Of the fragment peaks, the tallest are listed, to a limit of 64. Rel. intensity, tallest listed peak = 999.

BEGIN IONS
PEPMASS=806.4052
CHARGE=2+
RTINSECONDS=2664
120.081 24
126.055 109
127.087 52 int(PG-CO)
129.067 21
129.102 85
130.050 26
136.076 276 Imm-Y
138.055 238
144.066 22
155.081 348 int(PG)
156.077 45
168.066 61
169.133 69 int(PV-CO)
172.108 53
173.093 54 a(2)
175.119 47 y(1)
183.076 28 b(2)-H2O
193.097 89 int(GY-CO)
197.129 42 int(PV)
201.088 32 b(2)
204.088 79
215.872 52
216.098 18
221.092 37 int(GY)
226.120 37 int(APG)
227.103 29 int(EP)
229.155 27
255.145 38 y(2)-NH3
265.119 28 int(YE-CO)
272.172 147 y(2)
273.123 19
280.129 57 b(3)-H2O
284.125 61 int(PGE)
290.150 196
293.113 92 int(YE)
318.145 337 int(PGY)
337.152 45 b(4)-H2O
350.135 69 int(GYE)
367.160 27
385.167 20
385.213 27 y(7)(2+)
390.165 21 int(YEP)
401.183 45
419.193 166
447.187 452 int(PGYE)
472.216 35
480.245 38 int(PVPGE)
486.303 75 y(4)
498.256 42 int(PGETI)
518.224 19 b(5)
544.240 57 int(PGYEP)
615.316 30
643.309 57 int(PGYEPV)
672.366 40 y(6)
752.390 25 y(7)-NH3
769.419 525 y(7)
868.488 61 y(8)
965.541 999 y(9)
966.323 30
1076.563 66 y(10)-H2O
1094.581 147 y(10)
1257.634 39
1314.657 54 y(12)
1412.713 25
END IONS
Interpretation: EAPGYEPVPGETIPR, probability 99%
Modifications: none | Intensity explained: 76% | Backbone bonds with an ion: 10 of 14 | Residues the ladder does not order: E1-A2, G4-Y5, G10-E11, T12-I13

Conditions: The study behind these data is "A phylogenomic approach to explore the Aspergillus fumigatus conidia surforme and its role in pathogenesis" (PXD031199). Recorded for this sample: material: conidial surface peptides (trypsin shaving); medium: potato dextrose agar. The sample was digested using trypsin. Run on Q Exactive HF.